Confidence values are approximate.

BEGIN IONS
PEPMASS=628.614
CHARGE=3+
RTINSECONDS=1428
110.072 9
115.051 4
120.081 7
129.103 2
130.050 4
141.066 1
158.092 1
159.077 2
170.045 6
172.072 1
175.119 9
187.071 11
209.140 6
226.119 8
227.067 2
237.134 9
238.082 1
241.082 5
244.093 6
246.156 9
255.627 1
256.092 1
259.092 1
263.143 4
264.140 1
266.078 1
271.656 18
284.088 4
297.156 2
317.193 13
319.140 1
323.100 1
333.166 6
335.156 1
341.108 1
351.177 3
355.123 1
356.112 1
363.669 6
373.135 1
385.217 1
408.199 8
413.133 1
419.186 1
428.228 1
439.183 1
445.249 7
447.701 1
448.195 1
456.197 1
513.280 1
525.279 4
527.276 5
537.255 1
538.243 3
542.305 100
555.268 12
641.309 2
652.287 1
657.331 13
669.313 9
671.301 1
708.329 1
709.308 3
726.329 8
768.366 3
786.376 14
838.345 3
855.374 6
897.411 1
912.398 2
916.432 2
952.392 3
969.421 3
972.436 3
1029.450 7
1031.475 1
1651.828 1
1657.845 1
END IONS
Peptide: HVNGFNGEGGEEDPQAAR (confidence 0.99)
Molecular formula: C77H114N26O30
Explained intensity: 89%
Cleavages seen: 16 of 17
Source protein: Guanine nucleotide-binding protein G(s) subunit alpha isoforms short (GNAS, P63092)
Protein positions: 64-81
Observed mass: 1882.820 Da
Fragment annotation:
110.07 → immonium H
115.05 → internal GG
120.08 → immonium F
158.09 → y1-NH3
159.08 → internal GE-CO
172.07 → internal NG
175.12 → y1
187.07 → internal GE
209.14 → a2
226.12 → internal PQ
237.13 → b2
241.08 → internal EE-H2O
244.09 → internal GEG
246.16 → y2
259.09 → internal EE
263.14 → y5-NH3²⁺
271.66 → y5²⁺
297.16 → internal PQA
317.19 → y3
319.14 → internal NGF
333.17 → b3-H2O
335.16 → b6²⁺
351.18 → b3
363.67 → b7²⁺
373.14 → internal EGGE
408.20 → b4
419.19 → b8-H2O²⁺
428.23 → y4-NH3
445.25 → y4
447.70 → b9-H2O²⁺
525.28 → y5-NH3
527.28 → a5
537.26 → b5-H2O
538.24 → b5-NH3
542.31 → y5
555.27 → b5
652.29 → b6-NH3
657.33 → y6
669.31 → b6
708.33 → b7-H2O
709.31 → b7-NH3
726.33 → b7
768.37 → y7-H2O
786.38 → y7
838.35 → b8-NH3
855.37 → b8
897.41 → y8-H2O
912.40 → b9
952.39 → b10-NH3
969.42 → b10
972.44 → y9
1029.45 → y10

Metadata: Derived from Homo sapiens. Ion dissociation was performed by HCD.